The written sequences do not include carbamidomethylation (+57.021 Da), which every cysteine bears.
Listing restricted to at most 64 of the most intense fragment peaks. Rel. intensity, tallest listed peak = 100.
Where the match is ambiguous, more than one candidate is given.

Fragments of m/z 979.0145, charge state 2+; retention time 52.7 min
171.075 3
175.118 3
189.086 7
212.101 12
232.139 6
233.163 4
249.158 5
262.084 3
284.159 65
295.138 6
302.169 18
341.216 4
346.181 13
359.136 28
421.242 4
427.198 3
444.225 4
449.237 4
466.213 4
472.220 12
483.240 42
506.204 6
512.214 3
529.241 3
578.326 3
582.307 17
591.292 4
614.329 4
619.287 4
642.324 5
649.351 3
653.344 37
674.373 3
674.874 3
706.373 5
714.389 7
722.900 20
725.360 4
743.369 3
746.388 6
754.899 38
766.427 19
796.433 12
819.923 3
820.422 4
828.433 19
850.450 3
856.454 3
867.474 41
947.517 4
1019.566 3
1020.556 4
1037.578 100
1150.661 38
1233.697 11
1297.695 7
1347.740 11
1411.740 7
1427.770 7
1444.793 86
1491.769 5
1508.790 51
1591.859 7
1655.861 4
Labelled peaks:
- 175.12: y1
- 232.14: y2
- 346.18: y3
- 483.24: y4
- 582.31: y5
- 653.34: y6
- 766.43: y7
- 867.47: y8
- 1037.58: y10
- 1150.66: y11
- 1297.70: y12
- 649.35: y12^2
- 1411.74: y13
- 706.37: y13^2
- 1508.79: y14
- 754.90: y14^2
- 1655.86: y15
- 828.43: y15^2
- 189.09: b2
- 302.17: b3
- 449.24: b4
- 466.21: y4-NH3
- 850.45: y8-NH3
- 1019.57: y10-H2O
- 1020.56: y10-NH3
- 1233.70: y12-CH4SO
- 1347.74: y13-CH4SO
- 674.37: y13-CH4SO^2
- 1444.79: y14-CH4SO
- 1491.77: y14-NH3
- 722.90: y14-CH4SO^2
- 746.39: y14-NH3^2
- 1591.86: y15-CH4SO
- 796.43: y15-CH4SO^2
- 819.92: y15-NH3^2
- 171.08: b2-H2O
- 284.16: b3-H2O
- 642.32: b6-H2O
- 743.37: b7-CH4SO
- 856.45: b8-CH4SO
- 421.24: a4
- 212.10: int(PN)
- 262.08: int(NM[+15.9949])
- 359.14: int(PNM[+15.9949])
- 472.22: int(PNM[+15.9949]I)
- 506.20: int(FPNM[+15.9949])
- 529.24: int(PNM[+15.9949]IG)
- 674.87: y13-CH4SO^2 iso1
- 820.42: y15-NH3^2 iso1
Match: STIFPNM[+15.9949]IGLTIAVHNGR
Probability: 99%
Chemical formula: C86H141N25O25S
Backbone bonds with an ion: 15 of 17
Observed mass: 1956.014 Da
Residues the ladder does not order: S1-T2, G9-L10

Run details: enzyme=trypsin. Setup: Orbitrap Fusion Lumos, HCD.